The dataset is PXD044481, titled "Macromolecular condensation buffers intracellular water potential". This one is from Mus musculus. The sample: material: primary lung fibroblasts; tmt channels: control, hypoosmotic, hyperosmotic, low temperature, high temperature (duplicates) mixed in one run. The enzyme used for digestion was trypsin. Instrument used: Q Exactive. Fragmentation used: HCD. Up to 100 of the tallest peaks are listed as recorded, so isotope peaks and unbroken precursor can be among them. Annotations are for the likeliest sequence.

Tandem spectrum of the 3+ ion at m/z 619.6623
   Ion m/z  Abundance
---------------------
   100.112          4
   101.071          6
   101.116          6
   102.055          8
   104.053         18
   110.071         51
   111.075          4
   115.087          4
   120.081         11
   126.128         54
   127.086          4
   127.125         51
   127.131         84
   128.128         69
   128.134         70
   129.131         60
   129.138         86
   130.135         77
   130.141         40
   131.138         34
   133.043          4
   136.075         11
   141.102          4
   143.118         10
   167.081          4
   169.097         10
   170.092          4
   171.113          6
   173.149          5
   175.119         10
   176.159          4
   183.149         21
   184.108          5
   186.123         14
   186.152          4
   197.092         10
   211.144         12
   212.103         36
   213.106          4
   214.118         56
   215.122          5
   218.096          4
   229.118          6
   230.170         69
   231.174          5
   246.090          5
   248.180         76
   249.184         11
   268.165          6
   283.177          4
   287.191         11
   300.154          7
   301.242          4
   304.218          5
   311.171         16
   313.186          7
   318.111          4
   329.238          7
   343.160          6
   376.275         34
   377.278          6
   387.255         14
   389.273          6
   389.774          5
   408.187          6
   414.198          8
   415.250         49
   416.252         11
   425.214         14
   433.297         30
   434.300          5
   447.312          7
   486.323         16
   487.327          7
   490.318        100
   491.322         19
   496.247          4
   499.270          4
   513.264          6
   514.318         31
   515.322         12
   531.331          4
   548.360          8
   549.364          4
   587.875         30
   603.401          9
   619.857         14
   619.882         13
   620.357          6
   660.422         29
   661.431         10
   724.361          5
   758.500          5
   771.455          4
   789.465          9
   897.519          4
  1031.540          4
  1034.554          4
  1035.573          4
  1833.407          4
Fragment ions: [(490.318, "y(3)"), (129.138, "reporter ion"), (127.131, "reporter ion"), (130.135, "reporter ion"), (128.134, "reporter ion"), (128.128, "reporter ion"), (230.170, "whole tag"), (129.131, "reporter ion"), (214.118, "b(2)"), (126.128, "reporter ion"), (127.125, "reporter ion"), (130.141, "reporter ion"), (376.275, "y(1)"), (131.138, "reporter ion"), (433.297, "y(2)"), (660.422, "y(5)"), (491.322, "y(3) M+1"), (104.053, "immonium M"), (311.171, "PNV internal"), (425.214, "PNVN internal"), (186.123, "a(2)"), (197.092, "b(2)-NH3"), (661.431, "y(5) M+1"), (603.401, "y(4)"), (789.465, "y(6)"), (414.198, "NVEA internal"), (102.055, "immonium E"), (313.186, "b(3)"), (300.154, "VEA internal"), (343.160, "NVE internal"), (513.264, "b(5)"), (377.278, "y(1) M+1"), (231.174, "whole tag M+1"), (434.300, "y(2) M+1"), (724.361, "b(7)"), (215.122, "b(2) M+1"), (318.111, "MEG internal"), (771.455, "y(6)-H2O"), (1034.554, "y(8)")]
Candidate: VNVEAPNVNMEGLGGK(+229.16)
P(correct): 99%
Not ruled out: nothing close
PTMs: a TMT 6/10/11-plex tag on K16
Elemental formula: C76[13C]4H134N21[15N]O26S
Precursor mass error: -0.8 ppm
Share of listed intensity explained: 64%
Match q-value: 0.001
Protein match: AHNAK nucleoprotein (Ahnak, E9Q616)
Residues: 665-680
Taxon: Mus musculus
Observed mass: 1855.965 Da
Order not shown by the fragments: V1-N2, E4-A5, P6-N7, N9-M10